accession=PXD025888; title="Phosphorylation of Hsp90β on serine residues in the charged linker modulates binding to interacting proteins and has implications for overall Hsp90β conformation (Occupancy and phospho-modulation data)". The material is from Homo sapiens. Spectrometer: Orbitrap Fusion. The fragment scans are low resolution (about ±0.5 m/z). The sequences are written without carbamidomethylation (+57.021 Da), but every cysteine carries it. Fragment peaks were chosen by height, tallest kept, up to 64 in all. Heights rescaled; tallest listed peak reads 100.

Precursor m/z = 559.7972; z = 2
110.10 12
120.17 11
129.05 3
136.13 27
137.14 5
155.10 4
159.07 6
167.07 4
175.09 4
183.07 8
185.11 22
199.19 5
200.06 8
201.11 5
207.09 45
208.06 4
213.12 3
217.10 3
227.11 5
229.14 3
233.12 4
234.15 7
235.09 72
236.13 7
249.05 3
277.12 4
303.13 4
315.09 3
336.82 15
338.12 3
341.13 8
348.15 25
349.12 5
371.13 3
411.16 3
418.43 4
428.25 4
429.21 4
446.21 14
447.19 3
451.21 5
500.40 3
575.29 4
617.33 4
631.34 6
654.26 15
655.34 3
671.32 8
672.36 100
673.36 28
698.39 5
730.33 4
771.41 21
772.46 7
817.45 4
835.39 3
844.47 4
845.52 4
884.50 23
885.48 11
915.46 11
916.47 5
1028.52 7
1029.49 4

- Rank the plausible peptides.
  AYLVPENFR[Label:13C(6)15N(4)] (almost certain, 99%)

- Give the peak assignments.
  - imm(F), 120.17
- imm(Y), 136.13
- y1-18, 167.07
- y1, 185.11
- a2, 207.09
- b2-18, 217.10
- b2, 235.09
- y2-17, 315.09
- y5^2, 336.82
- b3, 348.15
- y3-18, 428.25
- y3, 446.21
- y4, 575.29
- y5-18, 654.26
- y5, 672.36
- b6, 673.36
- y6, 771.41
- y6 isotope, 772.46
- y7, 884.50
- y7 isotope, 885.48

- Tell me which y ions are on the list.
  y1, y3, y4, y5, y6 and y7.

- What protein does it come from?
  E3 ubiquitin-protein ligase ZNF598 (ZNF598, Q86UK7), residues 746 to 754.

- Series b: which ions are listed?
  b2, b3 and b6.

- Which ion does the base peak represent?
  m/z 672.36 is labelled y5, which refers to the last 5 residues (PENFR), charge 1+.